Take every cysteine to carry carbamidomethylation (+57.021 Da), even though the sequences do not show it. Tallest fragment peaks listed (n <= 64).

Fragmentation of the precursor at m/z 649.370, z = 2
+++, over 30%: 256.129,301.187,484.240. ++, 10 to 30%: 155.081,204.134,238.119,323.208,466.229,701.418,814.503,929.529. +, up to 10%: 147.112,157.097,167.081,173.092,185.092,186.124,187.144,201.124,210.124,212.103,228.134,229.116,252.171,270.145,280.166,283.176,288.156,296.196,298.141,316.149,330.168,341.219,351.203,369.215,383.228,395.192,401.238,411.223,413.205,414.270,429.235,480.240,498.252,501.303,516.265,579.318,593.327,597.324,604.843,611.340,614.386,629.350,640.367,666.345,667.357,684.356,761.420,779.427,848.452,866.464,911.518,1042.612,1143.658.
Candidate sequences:
* [Delta:H(2)C(2)]-AGTLDLSLSLPGK (strong)
Mods: an acetaldehyde adduct on the N-terminus
Monoisotopic mass: 1296.7289 Da
Backbone bonds with an ion: 11 of 12
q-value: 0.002
From protein: Thrombospondin-1 (Thbs1, P35441)
Precursor neutral mass: 1296.725 Da
Peak identities:
| m/z | ion |
|---|---|
| 147.11 | y_1 |
| 155.08 | b_2 |
| 186.12 | y_2-H2O |
| 201.12 | int(LS) |
| 204.13 | y_2 |
| 228.13 | a_3 |
| 229.12 | int(LD) |
| 238.12 | b_3-H2O |
| 256.13 | b_3 |
| 270.15 | int(SLS-H2O) |
| 283.18 | y_3-H2O |
| 288.16 | int(SLS) |
| 298.14 | int(DLS-H2O) |
| 301.19 | y_3 |
| 316.15 | int(DLS) |
| 330.17 | int(TLD) |
| 341.22 | a_4 |
| 351.20 | b_4-H2O |
| 369.22 | b_4 |
| 401.24 | int(LSLS) |
| 414.27 | y_4 |
| 429.24 | int(LDLS) |
| 466.23 | b_5-H2O |
| 484.24 | b_5 |
| 501.30 | y_5 |
| 579.32 | b_6-H2O |
| 597.32 | b_6 |
| 614.39 | y_6 |
| 640.37 | p-H2O^2 |
| 666.35 | b_7-H2O |
| 684.36 | b_7 |
| 701.42 | y_7 |
| 779.43 | b_8-H2O |
| 814.50 | y_8 |
| 866.46 | b_9-H2O |
| 911.52 | y_9-H2O |
| 929.53 | y_9 |
| 1042.61 | y_10 |
| 1143.66 | y_11 |

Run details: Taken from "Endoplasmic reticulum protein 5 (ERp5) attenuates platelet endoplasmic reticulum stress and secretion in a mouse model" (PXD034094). Material from Mus musculus was analysed. The study asks how loss of the intracellular protein disulphide isomerase ERp5 (Pdia6) affects platelet ER stress and secretion, using mice with a platelet-specific ERp5 knockout (Pf4Cre+/ERp5fl/fl) and wild-type controls. Platelet lysates and thrombin-activated releasates were profiled by label-free proteomics. Conditions of this sample: genotype: wild type; material: platelet releasate; treatment: thrombin 0.5 U/ml; time: 5 min; sex: male. Proteolytic enzyme: trypsin. Note that the data were acquired on Q Exactive HF with HCD fragmentation.